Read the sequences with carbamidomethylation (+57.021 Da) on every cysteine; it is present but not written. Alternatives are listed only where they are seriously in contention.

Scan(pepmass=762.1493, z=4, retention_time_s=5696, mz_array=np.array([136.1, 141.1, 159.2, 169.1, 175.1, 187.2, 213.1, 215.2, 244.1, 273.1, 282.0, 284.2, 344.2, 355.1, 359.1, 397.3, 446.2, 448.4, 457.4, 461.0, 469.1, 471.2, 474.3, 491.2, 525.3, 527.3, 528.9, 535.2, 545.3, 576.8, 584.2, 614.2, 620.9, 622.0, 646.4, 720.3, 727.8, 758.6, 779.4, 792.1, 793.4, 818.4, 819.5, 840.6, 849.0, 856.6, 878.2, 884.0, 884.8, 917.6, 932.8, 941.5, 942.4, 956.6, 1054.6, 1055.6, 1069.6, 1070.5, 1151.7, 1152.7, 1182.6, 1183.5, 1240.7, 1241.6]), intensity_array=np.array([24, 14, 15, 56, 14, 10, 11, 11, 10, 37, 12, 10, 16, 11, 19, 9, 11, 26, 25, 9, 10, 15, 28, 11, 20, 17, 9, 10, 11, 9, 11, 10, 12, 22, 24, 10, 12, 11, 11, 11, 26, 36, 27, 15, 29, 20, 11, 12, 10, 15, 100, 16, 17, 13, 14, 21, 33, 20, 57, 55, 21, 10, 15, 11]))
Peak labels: [(175.1, "y1"), (446.2, "y4"), (646.4, "y6"), (818.4, "y8"), (917.6, "y9"), (1054.6, "y10"), (1240.7, "y12"), (620.9, "y12(2+)"), (727.8, "y14(2+)"), (792.1, "y15(2+)"), (884.0, "y17(2+)"), (932.8, "y18(2+)"), (527.3, "b6"), (941.5, "b9"), (471.2, "b9(2+)"), (1069.6, "b10"), (535.2, "b10(2+)"), (1182.6, "b11"), (136.1, "imm. Y"), (1070.5, "b10 M+1"), (1183.5, "b11 M+1"), (1241.6, "y12 M+1")]
Putative IDs: {"GATLLAHNYQLPAIQDVADHVGDSLALSR": "98%"}
Bonds covered: 14 of 28 | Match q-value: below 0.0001 | Source protein: Quinolinate synthase (nadA, I7G8R1) | Taxon: Mycolicibacterium smegmatis | Observed mass: 3044.568 Da | Order not shown by the fragments: G1-A6, H7-Y9, A13-I14, D16-V17, A18-D19, G22-D23, S24-L25, A26-S28

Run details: Material from Mycolicibacterium smegmatis was analysed. Peptides were produced with trypsin as the protease. For these measurements the instrument was Orbitrap Fusion. MS2 resolution: low (0.5 m/z tolerance).